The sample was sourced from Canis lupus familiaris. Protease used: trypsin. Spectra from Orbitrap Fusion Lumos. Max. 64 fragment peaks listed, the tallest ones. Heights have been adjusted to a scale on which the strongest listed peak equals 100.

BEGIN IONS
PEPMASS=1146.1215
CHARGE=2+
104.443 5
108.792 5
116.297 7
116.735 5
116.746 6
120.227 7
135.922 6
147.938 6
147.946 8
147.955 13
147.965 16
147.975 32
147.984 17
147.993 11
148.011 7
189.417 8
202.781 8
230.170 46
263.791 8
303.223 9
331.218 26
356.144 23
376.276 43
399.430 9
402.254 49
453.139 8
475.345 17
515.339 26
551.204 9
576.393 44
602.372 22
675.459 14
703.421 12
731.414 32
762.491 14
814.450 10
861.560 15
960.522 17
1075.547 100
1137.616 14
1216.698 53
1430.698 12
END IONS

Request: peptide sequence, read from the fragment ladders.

Precursor m/z 1146.1215 at 2+ works out to 2290.228 Da neutral mass.

y series read C-terminus first; origin at water plus a proton (19.018):
y1 376.276: +357.258 = K(+229.16)
y2 475.345: +99.069 = V
y3 576.393: +101.048 = T
y4 675.459: +99.066 = V
y5 762.491: +87.032 = S
y6 861.560: +99.069 = V
y(n) 1216.698: +355.138 = a gap, not read here
From the last y ion to the intact peptide (MH+): 1074.54 = a gap, not read here

For the b series, read from the N-terminus and start from a proton (1.007):
b1 331.218: +330.211 = T with the terminal +229.16
b2 402.254: +71.036 = A
b3 515.339: +113.085 = L/I
b4 602.372: +87.033 = S
b5 731.414: +129.042 = E
b7 960.522: +229.108 = a gap (could be Q + T, in either order)
b8 1075.547: +115.025 = D
b(n) 1430.698: +355.151 = a gap, not read here

Sequence with mass gaps: [TMT6plex]-TALSE<229.108>D<355.151>VSVTVK[TMT6plex]. L = Leu or Ile.

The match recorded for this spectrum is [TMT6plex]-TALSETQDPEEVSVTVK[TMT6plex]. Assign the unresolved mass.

TQ accounts for the 229.108 gap (calc. 229.106).
PEE accounts for the 355.151 gap (calc. 355.138).
The peptide's calculated mass is 2290.231 Da.

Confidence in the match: 0.99
Peak annotations: 1075.547 [b8] | 1216.698 [y9] | 402.254 [b2] | 230.170 [tag ion] | 576.393 [y3] | 376.276 [y1] | 731.414 [b5] | 331.218 [b1] | 515.339 [b3] | 356.144 [int PEE] | 602.372 [b4] | 475.345 [y2] | 960.522 [b7] | 861.560 [y6] | 762.491 [y5] | 675.459 [y4] | 1137.616 [precursor-NH3++] | 1430.698 [b11] | 703.421 [a5] | 814.450 [b6-H2O] | 303.223 [a1]